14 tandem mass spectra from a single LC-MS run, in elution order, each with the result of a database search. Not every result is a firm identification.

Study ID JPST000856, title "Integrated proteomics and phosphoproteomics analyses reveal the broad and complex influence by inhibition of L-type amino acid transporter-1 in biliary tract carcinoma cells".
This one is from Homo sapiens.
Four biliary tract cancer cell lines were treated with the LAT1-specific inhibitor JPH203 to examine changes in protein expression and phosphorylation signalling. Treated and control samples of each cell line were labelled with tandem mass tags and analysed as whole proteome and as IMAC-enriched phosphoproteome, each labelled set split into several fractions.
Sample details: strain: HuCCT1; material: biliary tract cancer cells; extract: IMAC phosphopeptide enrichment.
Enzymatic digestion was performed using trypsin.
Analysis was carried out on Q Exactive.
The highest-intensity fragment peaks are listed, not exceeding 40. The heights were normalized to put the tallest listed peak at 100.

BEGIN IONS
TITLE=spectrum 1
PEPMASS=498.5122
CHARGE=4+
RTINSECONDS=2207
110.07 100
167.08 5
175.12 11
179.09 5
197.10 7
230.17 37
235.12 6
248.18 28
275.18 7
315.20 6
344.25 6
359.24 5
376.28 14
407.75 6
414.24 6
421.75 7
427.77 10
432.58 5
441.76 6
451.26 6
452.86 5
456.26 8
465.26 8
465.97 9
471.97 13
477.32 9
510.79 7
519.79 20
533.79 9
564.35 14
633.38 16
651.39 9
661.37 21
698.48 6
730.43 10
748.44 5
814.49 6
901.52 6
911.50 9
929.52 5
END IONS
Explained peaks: y1 +K(tmt) (376.28); y2 +T (477.32); y3 +S (564.35); b5(2+) (421.75); b6 +S (929.52); b6(2+) (465.26); b7(2+) +H (533.79); y4-H3PO4 (633.38); y5-H3PO4 (730.43); y6-H3PO4(2+) (414.24); b6-H2O (911.50); b6-H2O(2+) (456.26); a6 (901.52); internal HP (235.12); imm(H) (110.07); intact tag (230.17)
Best match: (tmt)-RAHTFSHPPS(ph)STK(tmt)
Match probability: 85%
Competing matches: (tmt)-RAHTFS(ph)HPPSSTK(tmt) (5%)
The site of the modification is ambiguous.
Calculated monoisotopic mass: 1990.0192 Da
Protein match: TBC1 domain family member 4 (TBC1D4, O60343)
Neutral mass: 1990.020 Da

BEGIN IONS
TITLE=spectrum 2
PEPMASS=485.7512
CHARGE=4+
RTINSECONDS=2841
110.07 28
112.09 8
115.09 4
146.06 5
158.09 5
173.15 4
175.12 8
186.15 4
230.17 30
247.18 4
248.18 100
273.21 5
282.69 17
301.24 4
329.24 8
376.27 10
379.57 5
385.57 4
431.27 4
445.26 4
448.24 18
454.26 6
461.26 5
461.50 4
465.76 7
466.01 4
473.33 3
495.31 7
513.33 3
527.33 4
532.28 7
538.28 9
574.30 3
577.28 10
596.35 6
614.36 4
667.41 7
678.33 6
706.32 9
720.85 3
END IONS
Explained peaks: -
Best match: none found
Neutral mass: 1938.976 Da

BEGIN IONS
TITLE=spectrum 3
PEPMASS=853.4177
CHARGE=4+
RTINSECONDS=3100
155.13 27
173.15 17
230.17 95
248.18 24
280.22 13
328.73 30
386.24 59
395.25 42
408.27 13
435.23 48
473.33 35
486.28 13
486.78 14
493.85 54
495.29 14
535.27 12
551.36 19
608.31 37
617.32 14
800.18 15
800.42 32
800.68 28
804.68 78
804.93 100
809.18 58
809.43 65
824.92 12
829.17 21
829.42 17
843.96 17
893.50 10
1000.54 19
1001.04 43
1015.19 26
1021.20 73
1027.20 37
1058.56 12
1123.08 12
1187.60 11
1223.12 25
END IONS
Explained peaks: -
Best match: no peptide assigned
Neutral mass: 3409.642 Da

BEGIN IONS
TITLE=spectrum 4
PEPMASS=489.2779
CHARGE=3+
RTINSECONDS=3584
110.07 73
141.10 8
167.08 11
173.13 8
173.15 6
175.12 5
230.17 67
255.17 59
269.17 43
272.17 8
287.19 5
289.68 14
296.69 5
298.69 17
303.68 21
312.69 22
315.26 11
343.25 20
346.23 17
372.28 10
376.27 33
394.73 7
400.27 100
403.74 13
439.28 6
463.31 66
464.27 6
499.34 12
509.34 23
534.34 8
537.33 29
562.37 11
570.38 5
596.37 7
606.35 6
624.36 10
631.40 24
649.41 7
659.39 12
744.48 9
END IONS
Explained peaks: y1 +K(tmt) (376.27); y2 +S (463.31); y3 +V (562.37); b1 +(tmt)-L (343.25); b2 +G (400.27); b3 +H (537.33); b3(2+) (269.17); b4 +S (624.36); b4(2+) (312.69); y4-H3PO4 (631.40); y5-H3PO4 (744.48); b4-H2O (606.35); b4-H2O(2+) (303.68); b6-H3PO4(2+) (403.74); a1 (315.26); a2 (372.28); a3 (509.34); a4 (596.37); imm(H) (110.07); intact tag (230.17)
Best match: (tmt)-LGHSLS(ph)VSK(tmt)
Match probability: 95%
Calculated monoisotopic mass: 1464.8107 Da
Protein match: Junctional cadherin 5-associated protein (JCAD, Q9P266)
Neutral mass: 1464.812 Da

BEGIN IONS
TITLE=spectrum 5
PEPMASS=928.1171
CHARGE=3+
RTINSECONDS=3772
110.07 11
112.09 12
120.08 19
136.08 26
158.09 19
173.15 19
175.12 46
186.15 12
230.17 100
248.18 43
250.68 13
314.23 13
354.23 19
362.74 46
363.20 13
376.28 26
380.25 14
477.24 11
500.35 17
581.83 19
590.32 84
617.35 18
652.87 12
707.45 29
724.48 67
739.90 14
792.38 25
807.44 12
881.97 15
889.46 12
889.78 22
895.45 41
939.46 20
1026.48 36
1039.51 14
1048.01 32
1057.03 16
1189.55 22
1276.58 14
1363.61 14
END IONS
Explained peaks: y1 +R (175.12); y3 +ST (363.20); y4 +N (477.24); y5 +L (590.32); y7 +SD (792.38); y8 +F (939.46); y9 +S (1026.48); y10 +Y (1189.55); y11 +S (1276.58); y12 +S (1363.61); y1-NH3 (158.09); b4-H3PO4 (724.48); b4-H3PO4(2+) (362.74); b18-H3PO4(2+) (1048.01); parent-H3PO4(3+) (895.45); imm(R-NH3) (112.09); imm(F) (120.08); imm(Y) (136.08); intact tag (230.17)
Best match: (tmt)-RRLS(ph)PPSSSAASSYSFSDLNSTR
Match probability: 98%
Calculated monoisotopic mass: 2781.3286 Da
Protein match: Emerin (EMD, P50402)
Neutral mass: 2781.329 Da

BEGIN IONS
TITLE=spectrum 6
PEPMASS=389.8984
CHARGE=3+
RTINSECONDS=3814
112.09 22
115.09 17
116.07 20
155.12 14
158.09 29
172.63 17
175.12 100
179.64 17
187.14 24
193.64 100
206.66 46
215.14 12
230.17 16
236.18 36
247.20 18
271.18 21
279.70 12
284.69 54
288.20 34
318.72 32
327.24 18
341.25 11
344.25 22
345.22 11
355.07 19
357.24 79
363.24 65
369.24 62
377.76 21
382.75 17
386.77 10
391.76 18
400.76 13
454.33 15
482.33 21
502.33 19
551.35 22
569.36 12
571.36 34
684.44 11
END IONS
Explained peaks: y1 +R (175.12); y2 +L (288.20); y4 +LT (502.33); b1(2+) +(tmt)-R (193.64); y1-NH3 (158.09); y2-NH3 (271.18); y5-H3PO4 (571.36); y6-H3PO4 (684.44); b2-NH3 (482.33); b3-H3PO4(2+) (284.69); b5-H3PO4(2+) (391.76); parent-H3PO4(3+) (357.24); internal LT-CO (187.14); internal LT (215.14); imm(R-NH3) (112.09); intact tag (230.17)
Best match: (tmt)-RLS(ph)LTLR
Match probability: 95%
Calculated monoisotopic mass: 1166.6739 Da
Protein match: Cyclin-dependent kinase 17 (CDK17, Q00537)
Neutral mass: 1166.673 Da

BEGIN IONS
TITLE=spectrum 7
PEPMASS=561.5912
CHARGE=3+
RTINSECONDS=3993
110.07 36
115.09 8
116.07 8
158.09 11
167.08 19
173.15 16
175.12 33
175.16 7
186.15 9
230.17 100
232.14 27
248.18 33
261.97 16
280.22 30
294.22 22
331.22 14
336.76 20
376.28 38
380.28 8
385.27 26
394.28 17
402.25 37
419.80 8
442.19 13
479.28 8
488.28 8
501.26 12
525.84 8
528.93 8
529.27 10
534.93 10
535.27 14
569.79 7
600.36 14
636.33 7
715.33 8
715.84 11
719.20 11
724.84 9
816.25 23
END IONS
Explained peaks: -
Best match: no confident match
Neutral mass: 1681.752 Da

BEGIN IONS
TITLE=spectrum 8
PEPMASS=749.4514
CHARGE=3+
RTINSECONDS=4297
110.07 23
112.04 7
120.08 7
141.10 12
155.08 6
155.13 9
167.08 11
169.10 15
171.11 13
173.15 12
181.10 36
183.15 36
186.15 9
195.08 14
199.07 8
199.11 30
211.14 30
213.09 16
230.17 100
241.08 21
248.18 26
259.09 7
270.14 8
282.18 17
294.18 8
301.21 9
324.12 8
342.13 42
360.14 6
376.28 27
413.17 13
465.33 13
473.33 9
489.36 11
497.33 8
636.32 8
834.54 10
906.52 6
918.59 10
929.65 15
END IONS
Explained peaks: -
Best match: no reliable match
Neutral mass: 2245.332 Da

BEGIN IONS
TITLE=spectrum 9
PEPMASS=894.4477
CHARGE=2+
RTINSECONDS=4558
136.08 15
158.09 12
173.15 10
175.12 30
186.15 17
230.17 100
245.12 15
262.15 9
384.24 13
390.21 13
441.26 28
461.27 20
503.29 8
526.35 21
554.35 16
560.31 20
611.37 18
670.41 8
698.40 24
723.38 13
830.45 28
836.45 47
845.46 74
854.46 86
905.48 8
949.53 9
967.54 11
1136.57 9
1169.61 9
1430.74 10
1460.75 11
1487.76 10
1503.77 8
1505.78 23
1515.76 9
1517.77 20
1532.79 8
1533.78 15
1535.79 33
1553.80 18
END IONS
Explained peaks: -
Best match: not identified
Neutral mass: 1786.881 Da

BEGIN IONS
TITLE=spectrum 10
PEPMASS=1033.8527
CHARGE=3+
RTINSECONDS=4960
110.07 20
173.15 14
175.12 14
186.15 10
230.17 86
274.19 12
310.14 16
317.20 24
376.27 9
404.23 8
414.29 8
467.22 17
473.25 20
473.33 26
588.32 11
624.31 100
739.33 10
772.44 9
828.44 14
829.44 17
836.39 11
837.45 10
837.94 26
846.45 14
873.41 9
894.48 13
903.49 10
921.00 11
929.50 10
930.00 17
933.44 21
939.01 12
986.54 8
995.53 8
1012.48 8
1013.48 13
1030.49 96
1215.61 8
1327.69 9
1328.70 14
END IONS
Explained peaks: -
Best match: no reliable match
Neutral mass: 3098.536 Da

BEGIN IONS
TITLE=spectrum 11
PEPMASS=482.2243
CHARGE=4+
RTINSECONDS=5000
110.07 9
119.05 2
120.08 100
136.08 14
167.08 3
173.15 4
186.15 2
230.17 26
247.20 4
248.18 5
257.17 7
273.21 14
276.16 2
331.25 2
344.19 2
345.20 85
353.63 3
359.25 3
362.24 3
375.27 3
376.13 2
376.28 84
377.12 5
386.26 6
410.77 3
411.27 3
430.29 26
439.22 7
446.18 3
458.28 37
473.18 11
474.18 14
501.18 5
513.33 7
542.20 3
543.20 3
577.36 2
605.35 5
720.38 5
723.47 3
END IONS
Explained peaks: -
Best match: no reliable match
Neutral mass: 1924.868 Da

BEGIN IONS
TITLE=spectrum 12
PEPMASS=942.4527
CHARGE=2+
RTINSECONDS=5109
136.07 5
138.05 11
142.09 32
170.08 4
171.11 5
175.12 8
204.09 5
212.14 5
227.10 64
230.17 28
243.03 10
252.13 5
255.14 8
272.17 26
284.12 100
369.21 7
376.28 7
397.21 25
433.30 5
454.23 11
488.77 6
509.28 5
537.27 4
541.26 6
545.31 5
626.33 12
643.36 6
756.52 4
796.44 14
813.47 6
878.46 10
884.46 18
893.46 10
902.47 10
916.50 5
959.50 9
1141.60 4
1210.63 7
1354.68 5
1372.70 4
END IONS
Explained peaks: -
Best match: no reliable match
Neutral mass: 1882.891 Da

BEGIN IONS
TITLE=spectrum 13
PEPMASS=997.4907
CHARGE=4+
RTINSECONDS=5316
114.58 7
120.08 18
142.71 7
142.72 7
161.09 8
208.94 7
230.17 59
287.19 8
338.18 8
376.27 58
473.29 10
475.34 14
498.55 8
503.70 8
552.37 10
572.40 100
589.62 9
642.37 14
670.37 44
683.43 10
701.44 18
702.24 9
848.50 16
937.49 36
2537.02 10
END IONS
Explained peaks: -
Best match: unknown
Neutral mass: 3985.934 Da

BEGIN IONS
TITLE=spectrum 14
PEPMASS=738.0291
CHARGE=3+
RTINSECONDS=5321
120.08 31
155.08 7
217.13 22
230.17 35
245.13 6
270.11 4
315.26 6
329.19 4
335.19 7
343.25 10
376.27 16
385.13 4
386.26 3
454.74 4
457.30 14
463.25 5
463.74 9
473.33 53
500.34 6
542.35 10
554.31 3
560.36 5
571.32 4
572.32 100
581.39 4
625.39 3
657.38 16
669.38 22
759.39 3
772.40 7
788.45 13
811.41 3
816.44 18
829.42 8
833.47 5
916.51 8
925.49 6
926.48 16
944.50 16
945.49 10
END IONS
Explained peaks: y1 +K(tmt) (376.27); y2 +P (473.33); b1 +(tmt)-L (343.25); b2 +N (457.30); b3 +D (572.32); b4 +P (669.38); b5 +F (816.44); b6 +Q (944.50); y3-H3PO4 (542.35); y4-H3PO4 (657.38); y4-H3PO4(2+) (329.19); y7-H3PO4 (925.49); y7-H3PO4(2+) (463.25); b3-H2O (554.31); a1 (315.26); a5 (788.45); a6 (916.51); internal PG (155.08); internal PF-CO (217.13); internal PF (245.13); imm(F) (120.08); intact tag (230.17)
Best match: (tmt)-LNDPFQPFPGNDS(ph)PK(tmt) selected as M+1
Match probability: 90%
Calculated monoisotopic mass: 2210.0815 Da
Neutral mass: 2211.065 Da (M+1 peak)